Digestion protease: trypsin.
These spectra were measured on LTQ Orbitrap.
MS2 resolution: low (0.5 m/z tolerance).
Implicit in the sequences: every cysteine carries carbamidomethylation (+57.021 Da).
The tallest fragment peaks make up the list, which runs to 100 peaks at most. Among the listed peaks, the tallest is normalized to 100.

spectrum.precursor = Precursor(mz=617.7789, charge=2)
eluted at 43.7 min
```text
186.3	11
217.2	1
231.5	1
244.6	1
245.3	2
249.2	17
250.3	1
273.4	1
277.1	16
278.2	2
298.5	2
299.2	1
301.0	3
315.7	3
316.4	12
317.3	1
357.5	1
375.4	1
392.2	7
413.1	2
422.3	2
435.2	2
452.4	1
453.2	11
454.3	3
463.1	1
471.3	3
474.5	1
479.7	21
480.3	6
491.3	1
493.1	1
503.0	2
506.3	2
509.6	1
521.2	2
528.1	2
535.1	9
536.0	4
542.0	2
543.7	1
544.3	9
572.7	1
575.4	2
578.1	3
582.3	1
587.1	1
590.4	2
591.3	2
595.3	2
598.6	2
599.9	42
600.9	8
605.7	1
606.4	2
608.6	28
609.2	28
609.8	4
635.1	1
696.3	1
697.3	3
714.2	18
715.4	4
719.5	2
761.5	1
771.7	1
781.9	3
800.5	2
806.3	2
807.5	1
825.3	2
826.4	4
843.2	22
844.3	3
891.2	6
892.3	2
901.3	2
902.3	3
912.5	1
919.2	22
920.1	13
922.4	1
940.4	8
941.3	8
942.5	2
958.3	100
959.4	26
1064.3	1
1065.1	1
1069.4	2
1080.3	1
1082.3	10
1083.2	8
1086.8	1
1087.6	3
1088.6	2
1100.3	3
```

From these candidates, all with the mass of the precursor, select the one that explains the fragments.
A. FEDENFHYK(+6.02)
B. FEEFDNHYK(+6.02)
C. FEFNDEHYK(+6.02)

Candidate A. The b and y ion matches total 20 for A, 11 for B and 13 for C.

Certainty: 0.99
Fragment matches: 316.4 -> y2 | 453.2 -> y3 | 599.9 -> y4 | 714.2 -> y5 | 843.2 -> y6 | 958.3 -> y7 | 479.7 -> y7++ | 1087.6 -> y8 | 544.3 -> y8++ | 277.1 -> b2 | 392.2 -> b3 | 521.2 -> b4 | 919.2 -> b7 | 1082.3 -> b8 | 435.2 -> y3-H2O | 697.3 -> y5-NH3 | 825.3 -> y6-H2O | 826.4 -> y6-NH3 | 940.4 -> y7-H2O | 1069.4 -> y8-H2O | 535.1 -> y8-H2O++ | 902.3 -> b7-NH3 | 249.2 -> a2 | 608.6 -> precursor-H2O++ | 454.3 -> y3 iso1 | 600.9 -> y4 iso1 | 715.4 -> y5 iso1 | 844.3 -> y6 iso1 | 920.1 -> b7 iso1 | 959.4 -> y7 iso1 | 1083.2 -> b8 iso1 | 1088.6 -> y8 iso1